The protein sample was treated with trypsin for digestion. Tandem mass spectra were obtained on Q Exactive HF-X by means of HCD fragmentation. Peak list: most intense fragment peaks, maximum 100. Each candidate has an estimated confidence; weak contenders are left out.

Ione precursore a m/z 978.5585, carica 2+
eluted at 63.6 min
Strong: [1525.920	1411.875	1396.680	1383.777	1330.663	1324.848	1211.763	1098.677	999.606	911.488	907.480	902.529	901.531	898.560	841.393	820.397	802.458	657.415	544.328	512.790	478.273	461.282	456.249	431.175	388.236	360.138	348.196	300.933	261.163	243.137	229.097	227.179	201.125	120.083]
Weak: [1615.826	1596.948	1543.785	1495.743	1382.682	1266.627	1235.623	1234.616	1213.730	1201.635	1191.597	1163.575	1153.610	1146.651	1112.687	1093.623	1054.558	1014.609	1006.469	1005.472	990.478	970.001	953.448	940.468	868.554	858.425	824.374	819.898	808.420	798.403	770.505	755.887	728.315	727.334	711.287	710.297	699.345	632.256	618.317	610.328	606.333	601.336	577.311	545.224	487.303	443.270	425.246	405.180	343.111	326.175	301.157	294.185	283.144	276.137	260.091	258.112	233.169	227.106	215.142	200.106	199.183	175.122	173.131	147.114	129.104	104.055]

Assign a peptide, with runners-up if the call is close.
* NNMANSLLVTGAILGVNVR, 90%

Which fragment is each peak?
104.055 -> imm. M, 175.122 -> y1, 229.097 -> b2, 343.111 -> b3-NH3, 360.138 -> b3, 388.236 -> y3, 431.175 -> b4, 487.303 -> y4, 544.328 -> y5, 545.224 -> b5, 632.256 -> b6, 657.415 -> y6, 727.334 -> b7-H2O, 728.315 -> b7-NH3, 770.505 -> y7, 841.393 -> b8-NH3, 858.425 -> b8, 898.560 -> y9, 940.468 -> b9-NH3, 999.606 -> y10, 1098.677 -> y11, 1211.763 -> y12, 1324.848 -> y13, 1411.875 -> y14, 1525.920 -> y15, 1596.948 -> y16
Probable second peptide in the scan: QATINVEFFPVMAGSAFK [z=2] - 147.114 -> y1, 200.106 -> b2, 294.185 -> y2, 301.157 -> b3, 907.480 -> y9, 1054.558 -> y10, 1330.663 -> y12, 1543.785 -> y14